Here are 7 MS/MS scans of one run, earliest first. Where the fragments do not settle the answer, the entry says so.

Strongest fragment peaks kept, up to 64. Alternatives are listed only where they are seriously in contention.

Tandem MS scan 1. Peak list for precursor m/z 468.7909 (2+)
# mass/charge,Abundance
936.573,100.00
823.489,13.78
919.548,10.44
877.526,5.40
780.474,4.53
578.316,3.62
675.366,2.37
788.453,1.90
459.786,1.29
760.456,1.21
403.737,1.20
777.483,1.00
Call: RPQRGPLL - 60%
Observed mass: 935.567 Da
Fragment ions: 459.786 parent-H2O 2+, 578.316 b5-NH3, 675.366 b6-NH3, 780.474 y7, 788.453 b7-NH3, 936.573 parent

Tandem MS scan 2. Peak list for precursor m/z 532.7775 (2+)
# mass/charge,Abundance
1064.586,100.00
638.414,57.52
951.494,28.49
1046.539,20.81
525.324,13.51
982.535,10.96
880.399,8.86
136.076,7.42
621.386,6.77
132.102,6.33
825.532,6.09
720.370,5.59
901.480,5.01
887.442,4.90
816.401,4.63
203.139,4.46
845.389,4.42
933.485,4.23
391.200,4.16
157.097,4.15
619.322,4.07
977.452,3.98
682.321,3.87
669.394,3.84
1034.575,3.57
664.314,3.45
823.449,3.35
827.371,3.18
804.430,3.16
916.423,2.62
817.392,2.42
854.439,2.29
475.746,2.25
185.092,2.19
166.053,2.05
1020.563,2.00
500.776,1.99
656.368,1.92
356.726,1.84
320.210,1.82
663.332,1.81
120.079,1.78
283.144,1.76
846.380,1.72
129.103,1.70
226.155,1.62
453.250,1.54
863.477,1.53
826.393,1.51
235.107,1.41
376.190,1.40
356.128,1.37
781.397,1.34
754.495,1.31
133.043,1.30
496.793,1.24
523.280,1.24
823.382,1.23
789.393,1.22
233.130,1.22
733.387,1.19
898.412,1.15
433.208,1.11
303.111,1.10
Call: YPAQITPKM(ox) - 90%
Explained intensity: 8% | Species: Homo sapiens | Observed mass: 1063.540 Da
Fragment ions: 136.076 imm Y, 166.053 y1, 233.130 a2, 391.200 y3, 500.776 parent-CH4SO 2+, 669.394 y6-CH4SO, 733.387 y6, 804.430 y7, 901.480 y8

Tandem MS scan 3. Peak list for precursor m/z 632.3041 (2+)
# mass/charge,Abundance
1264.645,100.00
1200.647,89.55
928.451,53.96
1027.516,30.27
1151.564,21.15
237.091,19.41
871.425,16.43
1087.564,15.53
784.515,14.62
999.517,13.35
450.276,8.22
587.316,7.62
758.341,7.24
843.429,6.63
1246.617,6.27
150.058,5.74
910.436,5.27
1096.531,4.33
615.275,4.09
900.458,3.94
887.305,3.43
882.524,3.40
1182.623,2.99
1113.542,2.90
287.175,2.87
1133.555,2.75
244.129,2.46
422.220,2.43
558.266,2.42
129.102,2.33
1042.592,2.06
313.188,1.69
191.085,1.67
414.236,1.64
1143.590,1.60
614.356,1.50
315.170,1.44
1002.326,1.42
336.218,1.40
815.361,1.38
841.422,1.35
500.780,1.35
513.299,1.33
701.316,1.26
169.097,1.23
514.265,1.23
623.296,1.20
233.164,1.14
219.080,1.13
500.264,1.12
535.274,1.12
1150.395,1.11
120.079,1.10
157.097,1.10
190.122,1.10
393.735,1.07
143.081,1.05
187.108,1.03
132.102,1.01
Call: SPRSESGGLGVSM - 99%
Explained intensity: 35% | Observed mass: 1262.594 Da
Fragment ions: 150.058 y1, 157.097 a2, 219.080 y2-H2O, 237.091 y2, 244.129 internal-GVS, 514.265 b11 2+, 623.296 parent-H2O 2+, 701.316 b7, 758.341 b8, 843.429 a9, 871.425 b9, 900.458 a10, 910.436 b10-H2O, 928.451 b10, 999.517 a11, 1027.516 b11, 1096.531 b12-H2O

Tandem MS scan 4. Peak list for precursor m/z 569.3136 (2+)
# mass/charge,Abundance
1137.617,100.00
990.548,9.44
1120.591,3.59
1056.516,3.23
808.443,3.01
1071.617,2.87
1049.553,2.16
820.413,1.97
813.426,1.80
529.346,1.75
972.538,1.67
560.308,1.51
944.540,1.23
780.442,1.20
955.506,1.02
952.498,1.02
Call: APRSGRSLFF - 60%
Observed mass: 1136.613 Da
Fragment ions: 560.308 parent-H2O 2+, 808.443 b8-NH3, 813.426 y7, 944.540 a9, 952.498 y8-NH3, 955.506 b9-NH3, 972.538 b9, 1049.553 y9-NH3, 1137.617 parent

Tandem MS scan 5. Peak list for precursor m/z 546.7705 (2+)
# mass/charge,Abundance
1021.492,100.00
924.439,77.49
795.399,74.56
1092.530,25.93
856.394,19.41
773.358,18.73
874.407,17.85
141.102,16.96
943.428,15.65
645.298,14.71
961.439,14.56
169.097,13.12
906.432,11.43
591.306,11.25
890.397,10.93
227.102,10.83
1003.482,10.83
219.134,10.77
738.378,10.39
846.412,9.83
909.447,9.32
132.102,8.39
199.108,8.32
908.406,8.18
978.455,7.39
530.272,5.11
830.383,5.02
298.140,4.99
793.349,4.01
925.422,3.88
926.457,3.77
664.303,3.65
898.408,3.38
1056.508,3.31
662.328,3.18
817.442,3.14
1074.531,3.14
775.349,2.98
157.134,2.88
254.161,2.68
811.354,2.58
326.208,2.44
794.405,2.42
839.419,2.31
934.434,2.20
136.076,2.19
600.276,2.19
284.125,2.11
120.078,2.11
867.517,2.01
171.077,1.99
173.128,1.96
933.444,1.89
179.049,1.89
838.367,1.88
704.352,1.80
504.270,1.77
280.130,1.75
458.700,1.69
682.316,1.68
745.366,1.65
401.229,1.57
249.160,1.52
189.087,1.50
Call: APEGFSRTDL - 99%
Explained intensity: 68% | Species: Homo sapiens | Observed mass: 1091.526 Da
Fragment ions: 120.078 imm F, 132.102 y1, 141.102 a2, 169.097 b2, 199.108 internal-PE-CO, 227.102 internal-PE, 280.130 b3-H2O, 284.125 internal-PEG, 298.140 b3, 591.306 y5, 738.378 y6, 745.366 b7, 795.399 y7, 846.412 b8, 906.432 y8-H2O, 924.439 y8, 933.444 a9, 943.428 b9-H2O, 961.439 b9, 1003.482 y9-H2O, 1021.492 y9, 1092.530 parent
Probably co-isolated: RPFEDQTSL, charge 2, m/z 546.77; its peaks: 219.134 y2, 254.161 b2, 401.229 b3, 530.272 b4, 645.298 b5, 773.358 b6, 874.407 b7

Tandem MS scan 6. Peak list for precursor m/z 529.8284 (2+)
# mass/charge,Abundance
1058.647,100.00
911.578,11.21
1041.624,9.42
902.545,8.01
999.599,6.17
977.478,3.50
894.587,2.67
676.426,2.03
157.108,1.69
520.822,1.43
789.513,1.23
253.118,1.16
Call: RPVLRALSF - 90%
Explained intensity: 77% | Species: Homo sapiens | Observed mass: 1057.642 Da
Fragment ions: 253.118 y2, 520.822 parent-H2O 2+, 676.426 b6-NH3, 789.513 b7-NH3, 902.545 y8, 1058.647 parent

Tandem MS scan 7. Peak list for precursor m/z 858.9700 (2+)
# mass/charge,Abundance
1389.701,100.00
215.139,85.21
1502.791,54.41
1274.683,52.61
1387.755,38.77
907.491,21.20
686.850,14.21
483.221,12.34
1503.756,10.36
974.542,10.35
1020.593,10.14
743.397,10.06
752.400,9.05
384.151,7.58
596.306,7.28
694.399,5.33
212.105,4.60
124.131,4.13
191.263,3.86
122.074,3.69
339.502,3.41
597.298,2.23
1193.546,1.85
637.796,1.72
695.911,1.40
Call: DPNGVIKHLSVNDLPV - 99%
Explained intensity: 76% | Species: Homo sapiens | Observed mass: 1715.925 Da
Fragment ions: 212.105 internal-PN, 215.139 y2, 384.151 b4, 483.221 b5, 596.306 b6, 686.850 b13-NH3 2+, 695.911 y13 2+, 743.397 y7, 974.542 b9, 1274.683 b12, 1389.701 b13, 1502.791 b14

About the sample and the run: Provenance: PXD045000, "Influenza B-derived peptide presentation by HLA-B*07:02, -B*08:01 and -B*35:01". Sample source (organism): Homo sapiens. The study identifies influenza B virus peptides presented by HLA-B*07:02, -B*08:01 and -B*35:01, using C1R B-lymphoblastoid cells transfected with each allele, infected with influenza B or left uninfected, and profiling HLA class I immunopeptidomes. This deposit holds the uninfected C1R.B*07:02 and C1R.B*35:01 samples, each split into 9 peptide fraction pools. Experimental condition: strain: C1R.B*07:02; material: B-lymphoblastoid cells; genotype: transfected with HLA-B*07:02; treatment: uninfected; extract: HLA class I peptides immunopurified with W6/32 antibody; fraction: pool 4. No protease was used to prepare these peptides. Measurements were performed with Q Exactive as the instrument.